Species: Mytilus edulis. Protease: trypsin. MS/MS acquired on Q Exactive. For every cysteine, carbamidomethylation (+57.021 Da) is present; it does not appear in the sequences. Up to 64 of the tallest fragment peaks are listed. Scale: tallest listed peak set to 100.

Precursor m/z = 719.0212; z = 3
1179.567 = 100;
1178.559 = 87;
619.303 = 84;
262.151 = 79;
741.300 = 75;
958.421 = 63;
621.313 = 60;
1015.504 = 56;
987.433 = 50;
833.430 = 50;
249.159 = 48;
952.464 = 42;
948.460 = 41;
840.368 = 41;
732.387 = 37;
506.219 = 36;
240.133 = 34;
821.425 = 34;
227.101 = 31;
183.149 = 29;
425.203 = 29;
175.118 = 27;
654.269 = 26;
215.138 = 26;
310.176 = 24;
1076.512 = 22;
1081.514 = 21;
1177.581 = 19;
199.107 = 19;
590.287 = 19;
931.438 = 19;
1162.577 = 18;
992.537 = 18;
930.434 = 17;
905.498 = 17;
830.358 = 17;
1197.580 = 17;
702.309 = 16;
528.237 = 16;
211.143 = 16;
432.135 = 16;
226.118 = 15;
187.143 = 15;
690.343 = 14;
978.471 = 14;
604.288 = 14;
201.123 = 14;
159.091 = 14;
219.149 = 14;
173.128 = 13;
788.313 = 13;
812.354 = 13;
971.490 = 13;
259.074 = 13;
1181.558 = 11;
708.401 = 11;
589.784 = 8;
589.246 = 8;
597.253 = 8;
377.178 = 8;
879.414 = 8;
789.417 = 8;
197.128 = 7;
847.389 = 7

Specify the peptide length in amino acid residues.
The peptide has 18 residues.

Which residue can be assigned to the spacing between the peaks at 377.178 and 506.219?
A gap of 129.041 fits glutamate (E), residue mass 129.043.

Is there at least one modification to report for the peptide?
Nope.

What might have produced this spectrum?
1) LYTDKDELTQDTIIEDSR (probable, 95%)

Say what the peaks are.
619.303: y5
262.151: y2
621.313: b5
833.430: y7
249.159: a2
948.460: y8
732.387: y6
506.219: y4
175.118: y1
1076.512: y9
1177.581: y10
931.438: y8-NH3
978.471: b8
604.288: b10++
377.178: y3
847.389: b7-H2O

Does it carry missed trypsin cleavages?
The enzyme failed to cut after K5, giving a count of 1.

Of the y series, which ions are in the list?
y1, y2, y3, y4, y5, y6, y7, y8, y9 and y10.

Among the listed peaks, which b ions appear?
b5, b8 and b10.

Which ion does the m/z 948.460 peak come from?
The peak at m/z 948.460 belongs to y8, i.e. the last 8 residues (DTIIEDSR), charge 1+.